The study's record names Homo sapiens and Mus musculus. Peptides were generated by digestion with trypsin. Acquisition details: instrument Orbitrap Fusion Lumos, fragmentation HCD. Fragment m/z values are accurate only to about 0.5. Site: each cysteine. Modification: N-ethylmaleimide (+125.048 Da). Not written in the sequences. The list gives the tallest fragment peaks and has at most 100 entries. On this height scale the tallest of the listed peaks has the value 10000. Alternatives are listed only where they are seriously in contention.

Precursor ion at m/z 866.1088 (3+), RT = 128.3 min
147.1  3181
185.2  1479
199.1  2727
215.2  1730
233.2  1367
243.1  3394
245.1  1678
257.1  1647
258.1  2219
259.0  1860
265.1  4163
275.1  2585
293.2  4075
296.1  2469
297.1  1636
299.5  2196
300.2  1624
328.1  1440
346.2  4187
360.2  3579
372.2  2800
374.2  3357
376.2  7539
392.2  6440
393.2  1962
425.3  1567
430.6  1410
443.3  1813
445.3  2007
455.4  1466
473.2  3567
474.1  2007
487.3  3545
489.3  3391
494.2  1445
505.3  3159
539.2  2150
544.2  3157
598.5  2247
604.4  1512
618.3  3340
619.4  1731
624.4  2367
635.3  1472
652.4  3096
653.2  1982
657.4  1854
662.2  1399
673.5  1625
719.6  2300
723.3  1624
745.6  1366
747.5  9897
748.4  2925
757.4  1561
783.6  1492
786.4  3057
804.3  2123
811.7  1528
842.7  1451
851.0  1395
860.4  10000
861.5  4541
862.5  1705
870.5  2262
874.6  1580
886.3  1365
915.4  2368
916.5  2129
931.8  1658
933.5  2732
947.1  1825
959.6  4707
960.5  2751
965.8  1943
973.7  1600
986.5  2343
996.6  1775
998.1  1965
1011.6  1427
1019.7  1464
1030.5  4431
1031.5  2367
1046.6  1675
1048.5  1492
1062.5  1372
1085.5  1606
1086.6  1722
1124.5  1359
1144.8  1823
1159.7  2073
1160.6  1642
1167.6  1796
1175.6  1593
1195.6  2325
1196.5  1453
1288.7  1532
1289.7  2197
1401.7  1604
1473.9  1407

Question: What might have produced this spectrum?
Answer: EYVLFPM[Oxidation]DLALEEAVLEELTQK, very strong, 99%

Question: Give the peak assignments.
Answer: y6 = 747.5 | y3 = 376.2 | b3 = 392.2 | y8 = 959.6 | y9 = 1030.5 | a2 = 265.1 | b2 = 293.2 | b4-H2O = 487.3 | y4 = 489.3 | b3-H2O or y6++ = 374.2 | y5 = 618.3 | y1 = 147.1 | b4 = 505.3 | b5 = 652.4 | y6 isotope = 748.4 | y8 isotope = 960.5 | y2 or b2-H2O = 275.1 | a5 = 624.4 | y9 isotope = 1031.5 | b10 = 1195.6 | b12++ = 719.6 | y2-NH3 = 258.1 | y10 = 1159.7 | b3 isotope = 393.2 | y5 isotope = 619.4 | y18++ = 1046.6 | y2-H2O = 257.1 | y10 isotope = 1160.6 | y12 = 1401.7 | y11 = 1288.7 | b10 isotope = 1196.5 | b8 = 1011.6 | y15++ = 851.0 | b9 = 1124.5